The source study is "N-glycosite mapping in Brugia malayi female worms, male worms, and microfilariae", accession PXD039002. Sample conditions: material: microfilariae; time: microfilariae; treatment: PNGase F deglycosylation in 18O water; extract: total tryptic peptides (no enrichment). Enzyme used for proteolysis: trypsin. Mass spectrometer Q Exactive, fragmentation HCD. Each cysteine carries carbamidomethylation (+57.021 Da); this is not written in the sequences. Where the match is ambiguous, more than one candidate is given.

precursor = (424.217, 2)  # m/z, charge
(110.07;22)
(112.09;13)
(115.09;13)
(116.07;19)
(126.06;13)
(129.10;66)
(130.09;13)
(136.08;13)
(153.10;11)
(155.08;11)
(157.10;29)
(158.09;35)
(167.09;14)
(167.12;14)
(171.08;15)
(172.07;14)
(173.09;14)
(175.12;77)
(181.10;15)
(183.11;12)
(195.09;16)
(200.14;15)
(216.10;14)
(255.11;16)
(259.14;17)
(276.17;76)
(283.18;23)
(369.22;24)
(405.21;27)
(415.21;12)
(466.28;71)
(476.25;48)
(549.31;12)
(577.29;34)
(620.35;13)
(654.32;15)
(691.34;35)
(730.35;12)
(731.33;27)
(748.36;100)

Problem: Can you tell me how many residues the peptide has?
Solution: The peptide has 8 residues.

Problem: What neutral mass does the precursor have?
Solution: First m/z − 1.00728, then × 2: 846.419 Da.

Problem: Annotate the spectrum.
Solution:
- y1, 175.12
- y2, 276.17
- y3, 405.21
- y4, 476.25
- y5, 577.29
- y6, 691.34
- y7, 748.36
- b2, 157.10
- y1-NH3, 158.09
- y2-NH3, 259.14
- y7-H2O, 730.35
- y7-NH3, 731.33
- a2, 129.10
- parent-H2O(2+), 415.21
- int(TA-H2O), 155.08
- int(GN), 172.07
- int(TA), 173.09
- int(NT), 216.10
- Imm-R-NH3, 112.09

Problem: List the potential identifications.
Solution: VGNTAETR (0.99)

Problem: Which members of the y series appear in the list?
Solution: y1, y2, y3, y4, y5, y6 and y7.

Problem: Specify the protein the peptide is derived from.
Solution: Splicing factor 3B subunit 6 (bma-sftb-6, A0A0J9YA38), residues 64 to 71; it is shared, with other genes numbering 1.

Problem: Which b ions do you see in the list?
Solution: b2.

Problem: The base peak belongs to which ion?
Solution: m/z 748.36 is y7: the last 7 residues (GNTAETR), charge 1+.